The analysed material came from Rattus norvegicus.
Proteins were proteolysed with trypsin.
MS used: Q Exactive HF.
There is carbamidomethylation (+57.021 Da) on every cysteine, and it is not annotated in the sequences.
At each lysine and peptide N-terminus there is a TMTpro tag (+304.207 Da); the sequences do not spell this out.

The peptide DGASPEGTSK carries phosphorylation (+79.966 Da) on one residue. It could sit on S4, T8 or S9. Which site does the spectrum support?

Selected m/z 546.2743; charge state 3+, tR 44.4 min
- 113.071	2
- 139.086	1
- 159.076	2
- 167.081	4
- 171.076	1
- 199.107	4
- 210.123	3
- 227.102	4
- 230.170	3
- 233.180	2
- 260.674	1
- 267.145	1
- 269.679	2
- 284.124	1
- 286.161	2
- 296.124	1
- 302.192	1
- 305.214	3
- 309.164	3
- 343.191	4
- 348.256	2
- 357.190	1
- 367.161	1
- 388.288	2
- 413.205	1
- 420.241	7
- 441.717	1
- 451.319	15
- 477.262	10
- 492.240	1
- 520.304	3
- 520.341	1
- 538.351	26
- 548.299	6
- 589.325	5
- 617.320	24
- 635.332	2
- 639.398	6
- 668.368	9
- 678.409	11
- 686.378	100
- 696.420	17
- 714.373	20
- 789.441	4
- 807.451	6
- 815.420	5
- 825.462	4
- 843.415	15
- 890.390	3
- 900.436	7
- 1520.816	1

Take y3 at 639.398, y4 at 696.420 and y5 at 825.462: this evidence fits S4 and not T8. Agreement with y2 at 538.351, y3 at 639.398 and y4 at 696.420 is found for S4 but not for S9. Modification site S4, peptide DGAS[Phospho]PEGTSK.

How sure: 99%
Ion assignments:
| m/z | ion |
|---|---|
| 159.076 | GT internal |
| 199.107 | PE-CO internal |
| 227.102 | PE internal |
| 260.674 | y2-H2O 2+ |
| 269.679 | y2 2+ |
| 284.124 | PEG internal |
| 305.214 | whole tag |
| 420.241 | b1 |
| 451.319 | y1 |
| 477.262 | b2 |
| 520.304 | a3 |
| 520.341 | y2-H2O |
| 538.351 | y2 |
| 548.299 | b3 |
| 617.320 | b4-H3PO4 |
| 639.398 | y3 |
| 678.409 | y4-H2O |
| 696.420 | y4 |
| 714.373 | b5-H3PO4 |
| 807.451 | y5-H2O |
| 825.462 | y5 |
| 843.415 | b6-H3PO4 |
| 900.436 | b7-H3PO4 |